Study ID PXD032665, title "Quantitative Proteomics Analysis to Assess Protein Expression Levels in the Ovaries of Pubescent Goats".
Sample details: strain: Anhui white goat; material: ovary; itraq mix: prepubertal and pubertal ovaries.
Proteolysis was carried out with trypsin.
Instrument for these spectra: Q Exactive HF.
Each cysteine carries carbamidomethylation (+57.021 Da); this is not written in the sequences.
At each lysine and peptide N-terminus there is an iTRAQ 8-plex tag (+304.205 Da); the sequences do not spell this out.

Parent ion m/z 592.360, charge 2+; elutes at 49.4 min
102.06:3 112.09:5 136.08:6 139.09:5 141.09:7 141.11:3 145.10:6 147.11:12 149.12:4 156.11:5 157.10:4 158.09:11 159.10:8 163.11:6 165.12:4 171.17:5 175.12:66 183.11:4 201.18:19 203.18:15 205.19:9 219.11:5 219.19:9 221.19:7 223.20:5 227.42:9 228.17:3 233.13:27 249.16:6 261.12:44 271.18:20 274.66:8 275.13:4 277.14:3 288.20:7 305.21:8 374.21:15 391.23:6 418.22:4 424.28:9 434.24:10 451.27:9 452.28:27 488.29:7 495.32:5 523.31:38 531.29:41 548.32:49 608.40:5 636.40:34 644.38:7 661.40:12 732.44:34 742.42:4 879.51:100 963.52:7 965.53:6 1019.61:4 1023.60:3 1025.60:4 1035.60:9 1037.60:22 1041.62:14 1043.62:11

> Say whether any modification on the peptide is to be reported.
No, none.

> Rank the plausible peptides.
FALPYIR
Conf.: 99%
Next best: none in contention

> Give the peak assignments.
R-NH3 immonium (112.09), Y immonium (136.08), y1-NH3 (158.09), y1 (175.12), int. PY-CO (233.13), int. PY (261.12), y2-NH3 (271.18), y4²⁺ (274.66), y2 (288.20), int. LPY (374.21), a1 (424.28), y3-NH3 (434.24), y3 (451.27), b1 (452.28), a2 (495.32), b2 (523.31), y4-NH3 (531.29), y4 (548.32), a3 (608.40), b3 (636.40), y5-NH3 (644.38), y5 (661.40), y6 (732.44)

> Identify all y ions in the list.
y1, y2, y3, y4, y5 and y6.